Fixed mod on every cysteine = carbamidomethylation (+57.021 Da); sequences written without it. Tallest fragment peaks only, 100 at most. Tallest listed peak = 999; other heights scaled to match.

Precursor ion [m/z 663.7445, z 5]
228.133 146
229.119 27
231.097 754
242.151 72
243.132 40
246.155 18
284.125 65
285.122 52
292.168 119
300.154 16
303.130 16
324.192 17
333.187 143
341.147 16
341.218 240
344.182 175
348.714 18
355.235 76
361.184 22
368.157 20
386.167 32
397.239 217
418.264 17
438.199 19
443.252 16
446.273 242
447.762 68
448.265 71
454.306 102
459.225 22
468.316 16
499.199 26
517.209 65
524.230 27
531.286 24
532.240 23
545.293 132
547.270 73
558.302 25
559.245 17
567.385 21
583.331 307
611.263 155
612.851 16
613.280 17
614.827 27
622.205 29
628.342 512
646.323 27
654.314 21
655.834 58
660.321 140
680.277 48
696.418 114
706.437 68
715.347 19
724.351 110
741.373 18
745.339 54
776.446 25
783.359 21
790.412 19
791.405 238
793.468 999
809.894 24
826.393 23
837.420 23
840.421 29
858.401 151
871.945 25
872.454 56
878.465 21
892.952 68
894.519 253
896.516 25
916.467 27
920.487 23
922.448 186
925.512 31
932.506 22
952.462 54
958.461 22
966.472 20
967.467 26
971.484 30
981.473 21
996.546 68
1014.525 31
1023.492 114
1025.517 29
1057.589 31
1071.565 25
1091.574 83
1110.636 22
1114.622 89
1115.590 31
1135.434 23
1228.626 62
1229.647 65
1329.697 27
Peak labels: {"y2 +AR": 246.155, "y3 +S": 333.187, "y4 +I": 446.273, "y5 +H": 583.331, "y5++": 292.168, "y6 +L": 696.418, "y6++": 348.714, "y7 +P": 793.468, "y7++": 397.239, "y8 +T": 894.519, "y8++": 447.762, "y9 +Y": 1057.589, "y10 +G": 1114.622, "y11 +N": 1228.626, "y11++": 614.827, "y12 +T": 1329.697, "y17++": 892.952, "b2 +TE": 231.097, "b3 +I": 344.182, "b4 +V": 443.252, "b15++": 871.945, "y7-NH3": 776.446, "y18-H2O++": 952.462, "int(VQ)": 228.133, "int(QL)": 242.151, "int(EI)": 243.132, "int(PDA)": 284.125, "int(IVQ)": 341.218, "int(QLL)": 355.235, "int(IVQL)": 454.306, "int(QLLL)": 468.316, "y8++ isotope": 448.265}
Matches:
#1 TEIVQLLLQHM[Oxidation]AHPDAATTNGYTPLHISAR	99%
Calculated monoisotopic mass: 3313.6877 Da | Precursor mass error: -0.5 ppm | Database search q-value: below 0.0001 | Species: Mus musculus | Measured neutral mass: 3313.686 Da

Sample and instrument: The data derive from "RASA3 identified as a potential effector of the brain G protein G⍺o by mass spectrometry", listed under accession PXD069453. Species sampled: Mus musculus. Recorded for this sample: material: whole brain lysate immunoprecipitate; treatment: anti-Gαo IP, GTPγS; dose: 100 µM nucleotide; extract: gel plug in-gel tryptic digest. Digested with trypsin. Instrument of acquisition: Q Exactive Plus.